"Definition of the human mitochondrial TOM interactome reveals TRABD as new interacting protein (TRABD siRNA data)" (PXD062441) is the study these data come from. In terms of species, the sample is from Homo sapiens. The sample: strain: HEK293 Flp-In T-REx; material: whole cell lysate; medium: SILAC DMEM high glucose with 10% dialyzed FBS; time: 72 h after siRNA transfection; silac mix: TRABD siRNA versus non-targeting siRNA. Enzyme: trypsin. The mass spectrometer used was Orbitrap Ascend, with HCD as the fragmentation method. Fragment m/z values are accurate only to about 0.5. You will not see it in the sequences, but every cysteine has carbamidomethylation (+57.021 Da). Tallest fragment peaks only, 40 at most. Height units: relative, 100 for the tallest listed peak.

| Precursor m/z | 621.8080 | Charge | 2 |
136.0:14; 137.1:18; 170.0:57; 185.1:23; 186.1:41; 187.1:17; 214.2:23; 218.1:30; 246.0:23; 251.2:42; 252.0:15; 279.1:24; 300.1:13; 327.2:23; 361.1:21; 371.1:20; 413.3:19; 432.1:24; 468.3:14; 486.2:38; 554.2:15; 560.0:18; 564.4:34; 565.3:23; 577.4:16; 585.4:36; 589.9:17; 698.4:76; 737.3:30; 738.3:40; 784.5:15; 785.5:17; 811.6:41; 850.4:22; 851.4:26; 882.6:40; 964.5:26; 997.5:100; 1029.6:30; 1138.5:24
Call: NMDAIIVDSEK[Label:13C(6)15N(2)]
Assignment confidence: 99%
PTMs: a heavy SILAC label on K11
Chemical formula: C45[13C]6H87N11[15N]2O20S
Intensity explained: 42%
Bonds covered: 7 of 10
Taxon: Homo sapiens
Measured neutral mass: 1241.601 Da
Assignments:
136.0:14 [?]; 137.1:18 [y1-H2O]; 170.0:57 [?]; 185.1:23 [?]; 186.1:41 [?]; 187.1:17 [?]; 214.2:23 [?]; 218.1:30 [a2]; 246.0:23 [b2]; 251.2:42 [?]; 252.0:15 [?]; 279.1:24 [?]; 300.1:13 [?]; 327.2:23 [?]; 361.1:21 [b3]; 371.1:20 [y3]; 413.3:19 [?]; 432.1:24 [b4]; 468.3:14 [y4-H2O]; 486.2:38 [y4]; 554.2:15 [?]; 560.0:18 [?]; 564.4:34 [?]; 565.3:23 [?]; 577.4:16 [?]; 585.4:36 [y5]; 589.9:17 [?]; 698.4:76 [y6]; 737.3:30 [?]; 738.3:40 [?]; 784.5:15 [?]; 785.5:17 [?]; 811.6:41 [y7]; 850.4:22 [?]; 851.4:26 [?]; 882.6:40 [y8]; 964.5:26 [?]; 997.5:100 [y9]; 1029.6:30 [?]; 1138.5:24 [?]